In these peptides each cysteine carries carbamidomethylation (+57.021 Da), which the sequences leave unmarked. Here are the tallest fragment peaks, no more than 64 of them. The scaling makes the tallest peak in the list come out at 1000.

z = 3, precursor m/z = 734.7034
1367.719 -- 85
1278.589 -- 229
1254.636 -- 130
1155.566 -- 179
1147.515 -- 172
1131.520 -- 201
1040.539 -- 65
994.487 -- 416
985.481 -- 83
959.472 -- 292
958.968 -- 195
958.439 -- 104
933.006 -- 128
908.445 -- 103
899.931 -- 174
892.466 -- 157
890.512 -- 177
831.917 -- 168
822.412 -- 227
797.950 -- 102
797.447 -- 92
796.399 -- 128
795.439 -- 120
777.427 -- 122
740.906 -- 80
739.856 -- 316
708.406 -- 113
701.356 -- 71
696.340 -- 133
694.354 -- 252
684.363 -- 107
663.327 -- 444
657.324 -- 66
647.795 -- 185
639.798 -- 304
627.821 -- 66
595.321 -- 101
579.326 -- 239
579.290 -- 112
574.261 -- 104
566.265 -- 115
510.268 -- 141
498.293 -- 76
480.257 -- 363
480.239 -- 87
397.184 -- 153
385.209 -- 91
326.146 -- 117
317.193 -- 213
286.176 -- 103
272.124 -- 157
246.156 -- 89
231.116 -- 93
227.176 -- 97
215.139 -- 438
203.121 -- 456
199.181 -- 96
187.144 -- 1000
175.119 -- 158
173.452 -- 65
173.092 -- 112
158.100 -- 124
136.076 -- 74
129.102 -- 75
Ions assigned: 175.12 -> y1+ | 246.16 -> y2+ | 317.19 -> y3+ | 480.26 -> y4+ | 579.33 -> y5+ | 694.35 -> y6+ | 822.41 -> y7+ | 959.47 -> y8+ | 480.24 -> y8++ | 1131.52 -> y10+ | 566.27 -> y10++ | 1278.59 -> y11+ | 639.80 -> y11++ | 696.34 -> y12++ | 739.86 -> y13++ | 796.40 -> y14++ | 831.92 -> y15++ | 908.45 -> y16++ | 958.97 -> y17++ | 994.49 -> y18++ | 663.33 -> y18+++ | 215.14 -> b2+ | 286.18 -> b3+ | 899.93 -> y16-NH3++ | 985.48 -> y18-H2O++ | 187.14 -> a2+ | 173.09 -> int AT | 326.15 -> int ATH[Oxidation] | 397.18 -> int ATH[Oxidation]A | 136.08 -> imm Y
Candidate: TLATH[Oxidation]ALSIFGDHQDVYAAR
Match confidence: 65%
Could also be: something else [35%]
Neutral mass: 2201.088 Da

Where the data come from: The study covers Sulfurospirillum multivorans and Sulfurospirillum cavolei NBRC 109482. Recorded for this sample: material: cells; extract: crude extract, short SDS gel cleanup. The protease here was trypsin. Spectra were recorded on Orbitrap Fusion using HCD fragmentation.